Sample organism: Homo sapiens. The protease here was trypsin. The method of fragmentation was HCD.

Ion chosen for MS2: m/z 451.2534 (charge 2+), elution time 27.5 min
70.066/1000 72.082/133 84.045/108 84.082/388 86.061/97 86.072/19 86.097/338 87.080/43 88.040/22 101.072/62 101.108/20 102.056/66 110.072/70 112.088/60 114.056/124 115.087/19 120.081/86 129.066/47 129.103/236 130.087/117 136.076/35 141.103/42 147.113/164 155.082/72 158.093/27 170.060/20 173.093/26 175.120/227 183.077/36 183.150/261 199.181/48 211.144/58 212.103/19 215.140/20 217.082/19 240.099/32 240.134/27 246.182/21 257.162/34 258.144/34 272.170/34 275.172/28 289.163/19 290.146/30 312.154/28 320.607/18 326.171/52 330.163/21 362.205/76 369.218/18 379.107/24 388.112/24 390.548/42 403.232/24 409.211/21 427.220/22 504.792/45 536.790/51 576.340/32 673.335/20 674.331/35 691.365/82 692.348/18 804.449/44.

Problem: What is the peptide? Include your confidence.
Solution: PLDTISQK [0.99]

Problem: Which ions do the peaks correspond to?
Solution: 147.113 is y1; 275.172 is y2; 362.205 is y3; 576.340 is y5; 691.365 is y6; 804.449 is y7; 211.144 is b2; 326.171 is b3; 427.220 is b4; 129.103 is y1-H2O; 130.087 is y1-NH3; 257.162 is y2-H2O; 258.144 is y2-NH3; 674.331 is y6-NH3; 409.211 is b4-H2O; 183.150 is a2; 215.140 is internal-TI; 217.082 is internal-DT; 70.066 is immonium P; 84.045 is immonium Q-NH3; 84.082 is immonium K-NH3; 86.097 is immonium L/I; 88.040 is immonium D; 101.072 is immonium Q; 101.108 is immonium K

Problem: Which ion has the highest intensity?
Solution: m/z 70.066 corresponds to immonium P, i.e. the immonium ion of proline.

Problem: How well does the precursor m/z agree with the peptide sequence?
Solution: From the calculated m/z, 451.2531, an error of +0.7 ppm follows.

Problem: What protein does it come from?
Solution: Brefeldin A-inhibited guanine nucleotide-exchange protein 1 (ARFGEF1, Q9Y6D6), residues 1561 to 1568.